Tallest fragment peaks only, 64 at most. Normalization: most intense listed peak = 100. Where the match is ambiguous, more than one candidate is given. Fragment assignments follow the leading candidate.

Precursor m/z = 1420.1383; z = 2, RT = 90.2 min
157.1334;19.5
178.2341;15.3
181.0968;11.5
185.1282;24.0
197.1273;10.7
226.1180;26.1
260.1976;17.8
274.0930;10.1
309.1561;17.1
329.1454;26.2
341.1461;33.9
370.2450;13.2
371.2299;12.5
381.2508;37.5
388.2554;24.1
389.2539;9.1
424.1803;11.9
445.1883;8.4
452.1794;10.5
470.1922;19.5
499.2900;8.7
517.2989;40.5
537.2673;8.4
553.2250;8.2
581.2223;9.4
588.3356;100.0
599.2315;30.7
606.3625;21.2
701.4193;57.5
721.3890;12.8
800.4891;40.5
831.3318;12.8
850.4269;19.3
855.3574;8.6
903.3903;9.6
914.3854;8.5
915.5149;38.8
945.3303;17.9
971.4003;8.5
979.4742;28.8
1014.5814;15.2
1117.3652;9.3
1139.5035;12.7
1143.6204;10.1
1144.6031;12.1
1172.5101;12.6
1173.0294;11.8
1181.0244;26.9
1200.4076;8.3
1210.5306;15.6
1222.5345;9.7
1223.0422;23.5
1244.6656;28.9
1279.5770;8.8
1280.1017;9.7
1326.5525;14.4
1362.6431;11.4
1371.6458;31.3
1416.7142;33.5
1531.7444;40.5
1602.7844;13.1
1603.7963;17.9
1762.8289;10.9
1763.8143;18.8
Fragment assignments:
260.1976	y2 +LK
388.2554	y3 +Q
517.2989	y4 +E
588.3356	y5 +A
701.4193	y6 +I
800.4891	y7 +V
915.5149	y8 +D
1014.5814	y9 +V
1143.6204	y10 +E
1244.6656	y11 +T
1416.7142	y13 +GD
1531.7444	y14 +D
1602.7844	y15 +A
1762.8289	y16 +C(+57.02)
1181.0244	y21(2+)
185.1282	b2 +AL
370.2450	y3-H2O
371.2299	y3-NH3
499.2900	y4-H2O
1172.5101	y21-NH3(2+)
1222.5345	y22-H3PO4(2+)
381.2508	b4-H3PO4
606.3625	b6-H3PO4
721.3890	b7-H3PO4
850.4269	b8-H3PO4
979.4742	b9-H3PO4
1139.5035	b10-H3PO4
1210.5306	b11-H3PO4
157.1334	a2
226.1180	PQ internal
329.1454	AEQ internal
341.1461	PQD internal
599.2315	PQDEE internal
1223.0422	y22-H3PO4(2+)+i
1603.7963	y15+i
Putative peptide: ALLT(+79.97)PQDEEC(+57.02)ADGDTEVDVIAEQLK (99%)
Modified residues: phosphorylation on T4 and carbamidomethylation on C10
Elemental formula: C115H188N29O50PS
Calculated mass: 2838.2518 Da
Bond coverage: 16 of 24
Source protein: DmX-like protein 2 (Dmxl2, Q8BPN8)
Residues: 2014-2038
Organism: Mus musculus

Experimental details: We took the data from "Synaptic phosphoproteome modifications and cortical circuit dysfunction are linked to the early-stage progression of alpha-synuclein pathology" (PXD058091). Sample: Mus musculus. Recorded for this sample: strain: C57; material: sensorimotor cortex homogenate; treatment: monomeric alpha-synuclein (control); time: 3 months post-injection; extract: phosphopeptide enrichment (PolyMAC). Cleavage enzyme: trypsin. Note that the data were acquired on Orbitrap Fusion Lumos with HCD fragmentation.